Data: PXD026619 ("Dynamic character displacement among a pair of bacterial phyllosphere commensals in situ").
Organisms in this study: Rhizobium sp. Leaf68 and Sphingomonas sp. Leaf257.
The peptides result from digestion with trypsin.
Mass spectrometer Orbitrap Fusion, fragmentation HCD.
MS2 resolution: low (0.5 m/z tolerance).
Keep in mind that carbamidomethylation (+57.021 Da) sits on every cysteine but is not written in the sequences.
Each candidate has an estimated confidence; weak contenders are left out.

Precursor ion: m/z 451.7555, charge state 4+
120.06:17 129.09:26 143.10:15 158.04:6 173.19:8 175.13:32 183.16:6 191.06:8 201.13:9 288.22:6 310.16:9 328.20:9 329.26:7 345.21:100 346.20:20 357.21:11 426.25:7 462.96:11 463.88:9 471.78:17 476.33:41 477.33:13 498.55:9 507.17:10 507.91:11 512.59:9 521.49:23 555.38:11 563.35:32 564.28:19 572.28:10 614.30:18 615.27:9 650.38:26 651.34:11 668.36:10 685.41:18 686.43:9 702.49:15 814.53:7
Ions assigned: [(345.21, "y(3)"), (476.33, "y(4)"), (175.13, "y(1)"), (563.35, "y(5)"), (650.38, "y(6)"), (521.49, "b(9)^2"), (685.41, "b(6)"), (471.78, "b(8)^2"), (477.33, "y(4) M+1"), (555.38, "b(5)-NH3"), (651.34, "y(6) M+1"), (462.96, "b(8)-H2O^2"), (572.28, "b(5)"), (668.36, "b(6)-NH3"), (328.20, "y(3)-NH3"), (686.43, "b(6) M+1"), (173.19, "y(3)^2"), (329.26, "b(3)"), (426.25, "b(4)-NH3"), (288.22, "y(2)"), (158.04, "y(1)-NH3")]
Potential peptides:
1. KSLNEIKEVLSSMGLR, 99%
Theoretical neutral mass: 1802.9924 Da; Intensity explained: 63%; Backbone bonds with an ion: 11 of 15; Stretches of unproven order: K1-L3, N4-E5, K7-E8